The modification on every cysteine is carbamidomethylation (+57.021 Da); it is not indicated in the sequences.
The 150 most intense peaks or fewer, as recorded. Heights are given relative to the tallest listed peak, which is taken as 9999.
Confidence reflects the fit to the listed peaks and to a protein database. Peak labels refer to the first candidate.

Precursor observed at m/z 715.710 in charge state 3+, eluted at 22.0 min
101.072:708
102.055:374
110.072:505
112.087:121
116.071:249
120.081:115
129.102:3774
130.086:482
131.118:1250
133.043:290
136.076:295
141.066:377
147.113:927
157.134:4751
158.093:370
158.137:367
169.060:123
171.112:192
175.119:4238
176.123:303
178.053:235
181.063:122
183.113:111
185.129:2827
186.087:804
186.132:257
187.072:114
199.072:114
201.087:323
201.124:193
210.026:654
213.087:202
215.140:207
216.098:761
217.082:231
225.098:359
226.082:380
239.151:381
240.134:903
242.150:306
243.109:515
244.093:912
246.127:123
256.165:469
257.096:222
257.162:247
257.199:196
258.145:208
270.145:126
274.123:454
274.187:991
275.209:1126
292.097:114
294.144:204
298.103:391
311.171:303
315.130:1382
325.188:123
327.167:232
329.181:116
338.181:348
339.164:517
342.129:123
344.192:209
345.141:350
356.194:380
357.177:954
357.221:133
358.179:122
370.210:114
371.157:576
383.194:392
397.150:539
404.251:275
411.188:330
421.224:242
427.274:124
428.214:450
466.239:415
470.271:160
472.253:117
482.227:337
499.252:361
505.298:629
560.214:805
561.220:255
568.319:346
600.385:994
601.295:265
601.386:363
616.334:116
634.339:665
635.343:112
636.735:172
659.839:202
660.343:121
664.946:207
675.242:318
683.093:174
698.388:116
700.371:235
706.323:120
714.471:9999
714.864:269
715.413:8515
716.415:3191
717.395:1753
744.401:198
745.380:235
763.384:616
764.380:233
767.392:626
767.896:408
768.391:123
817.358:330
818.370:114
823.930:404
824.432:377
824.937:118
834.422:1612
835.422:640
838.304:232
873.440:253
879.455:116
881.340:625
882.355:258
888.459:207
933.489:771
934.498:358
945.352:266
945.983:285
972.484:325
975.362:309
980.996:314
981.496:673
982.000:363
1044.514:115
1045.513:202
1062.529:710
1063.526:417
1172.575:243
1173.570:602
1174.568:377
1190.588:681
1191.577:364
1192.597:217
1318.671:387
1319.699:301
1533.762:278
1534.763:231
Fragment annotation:
| m/z | ion |
|---|---|
| 147.113 | y1 |
| 275.209 | y2 |
| 404.251 | y3 |
| 505.298 | y4 |
| 634.339 | y5 |
| 763.384 | y6 |
| 834.422 | y7 |
| 933.489 | y8 |
| 1062.529 | y9 |
| 1190.588 | y10 |
| 1318.671 | y11 |
| 659.839 | y11^2 |
| 1533.762 | y13 |
| 767.392 | y13^2 |
| 823.930 | y14^2 |
| 888.459 | y15^2 |
| 980.996 | y17^2 |
| 185.129 | b2 |
| 256.165 | b3 |
| 370.210 | b4 |
| 499.252 | b5 |
| 129.102 | y1-H2O |
| 130.086 | y1-NH3 |
| 257.199 | y2-H2O |
| 616.334 | y5-H2O |
| 745.380 | y6-H2O |
| 1044.514 | y9-H2O |
| 1045.513 | y9-NH3 |
| 1172.575 | y10-H2O |
| 1173.570 | y10-NH3 |
| 879.455 | y15-H2O^2 |
| 972.484 | y17-NH3^2 |
| 482.227 | b5-NH3 |
| 157.134 | a2 |
| 311.171 | internal ISQ-H2O |
| 315.130 | internal ANE |
| 329.181 | internal ISQ |
| 339.164 | internal NEI-H2O |
| 344.192 | internal SQK |
| 357.177 | internal NEI |
| 428.214 | internal LANE |
| 472.253 | internal SQKQ |
| 101.072 | immonium Q |
| 102.055 | immonium E |
| 158.137 | a2 iso1 |
| 186.132 | b2 iso1 |
| 358.179 | internal NEI iso1 |
| 635.343 | y5 iso1 |
| 660.343 | y11^2 iso1 |
| 764.380 | y6 iso1 |
| 767.896 | y13^2 iso1 |
| 824.432 | y14^2 iso1 |
| 824.937 | y14^2 iso2 |
| 835.422 | y7 iso1 |
| 934.498 | y8 iso1 |
| 981.496 | y17^2 iso1 |
| 982.000 | y17^2 iso2 |
| 1063.526 | y9 iso1 |
| 1174.568 | y10-NH3 iso1 |
| 1534.763 | y13 iso1 |
Candidates:
1. ALANEISQKQEVAEETEKK 0.90
Mods: none | Formula: C90H153N25O35 | Matched intensity: 39% | Measured neutral mass: 2144.108 Da | Order not shown by the fragments: A1-L2, S7-Q8

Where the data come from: The specimen is from Homo sapiens. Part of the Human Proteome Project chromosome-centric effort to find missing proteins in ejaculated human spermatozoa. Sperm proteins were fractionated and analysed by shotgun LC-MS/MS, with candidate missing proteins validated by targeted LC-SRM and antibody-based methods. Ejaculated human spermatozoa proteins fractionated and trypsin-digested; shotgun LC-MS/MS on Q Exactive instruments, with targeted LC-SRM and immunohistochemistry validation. The sample: material: ejaculated spermatozoa. The protease here was trypsin. Fragmentation was done with HCD.